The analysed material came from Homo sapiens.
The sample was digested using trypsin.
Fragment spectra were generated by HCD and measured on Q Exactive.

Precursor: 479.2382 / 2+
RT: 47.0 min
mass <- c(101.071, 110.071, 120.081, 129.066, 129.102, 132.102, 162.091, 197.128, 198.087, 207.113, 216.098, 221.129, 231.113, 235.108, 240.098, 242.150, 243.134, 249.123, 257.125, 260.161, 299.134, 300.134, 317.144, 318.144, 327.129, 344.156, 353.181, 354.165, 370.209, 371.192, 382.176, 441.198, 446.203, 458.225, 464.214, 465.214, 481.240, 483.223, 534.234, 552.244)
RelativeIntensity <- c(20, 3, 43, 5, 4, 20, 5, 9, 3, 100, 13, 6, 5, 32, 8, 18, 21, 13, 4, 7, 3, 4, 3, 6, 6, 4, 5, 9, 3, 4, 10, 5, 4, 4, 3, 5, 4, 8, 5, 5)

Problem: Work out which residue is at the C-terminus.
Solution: It is leucine or isoleucine (L/I).

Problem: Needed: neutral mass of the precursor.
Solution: First m/z − 1.00728, then × 2: 956.462 Da.

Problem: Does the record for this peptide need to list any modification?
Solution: Modifications to report: none.

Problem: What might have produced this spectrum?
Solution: SFFTSQQL
Confidence in the match: 99%

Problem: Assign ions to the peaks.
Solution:
- a2, 207.113
- immonium F, 120.081
- b2, 235.108
- y2-NH3, 243.134
- immonium Q, 101.071
- y1, 132.102
- y2-H2O, 242.150
- internal FT, 249.123
- internal SQ, 216.098
- b3, 382.176
- b4, 483.223
- y2, 260.161
- internal FT-CO, 221.129
- b4-H2O, 465.214
- internal FT-H2O, 231.113
- b5-H2O, 552.244
- internal SQQ, 344.156
- y3-NH3, 371.192
- internal QQ, 257.125
- y4-NH3, 458.225
- internal FTSQ, 464.214
- y3-H2O, 370.209
- internal TSQ-H2O, 299.134
- internal SQ-H2O, 198.087
- internal TSQ, 317.144

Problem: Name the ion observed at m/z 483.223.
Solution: The ion b4 accounts for m/z 483.223: the first 4 residues (SFFT), charge 1+.

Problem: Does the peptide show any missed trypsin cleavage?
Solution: None.